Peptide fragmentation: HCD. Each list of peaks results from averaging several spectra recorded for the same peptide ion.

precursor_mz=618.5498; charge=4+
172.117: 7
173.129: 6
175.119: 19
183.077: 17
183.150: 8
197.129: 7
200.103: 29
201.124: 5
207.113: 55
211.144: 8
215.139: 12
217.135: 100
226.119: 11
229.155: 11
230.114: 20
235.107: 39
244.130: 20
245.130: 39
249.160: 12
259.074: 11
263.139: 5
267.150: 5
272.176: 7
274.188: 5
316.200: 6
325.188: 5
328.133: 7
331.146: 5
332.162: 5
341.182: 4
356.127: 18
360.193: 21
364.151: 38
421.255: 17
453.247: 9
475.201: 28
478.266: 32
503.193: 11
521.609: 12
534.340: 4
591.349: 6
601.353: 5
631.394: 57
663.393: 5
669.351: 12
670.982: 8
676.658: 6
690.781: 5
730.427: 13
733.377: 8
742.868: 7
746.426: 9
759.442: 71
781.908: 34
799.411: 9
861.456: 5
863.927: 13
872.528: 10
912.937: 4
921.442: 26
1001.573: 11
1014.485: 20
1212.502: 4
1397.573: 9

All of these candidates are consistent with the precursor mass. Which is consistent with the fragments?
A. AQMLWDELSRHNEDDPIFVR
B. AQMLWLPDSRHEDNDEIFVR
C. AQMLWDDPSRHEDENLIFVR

A - AQMLWDELSRHNEDDPIFVR. b and y ions matched: 16 for A, 10 for B and 10 for C.

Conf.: 99%
Marked peaks:
- 175.119: y1
- 183.077: b2-NH3
- 200.103: b2
- 274.188: y2
- 316.200: y5++
- 331.146: b3
- 421.255: y3
- 534.340: y4
- 631.394: y5
- 676.658: y16+++
- 742.868: y12++
- 746.426: y6
- 799.411: y13++
- 861.456: y7
- 863.927: y14++
- 912.937: y15-NH3++
- 921.442: y15++
- 1014.485: y16++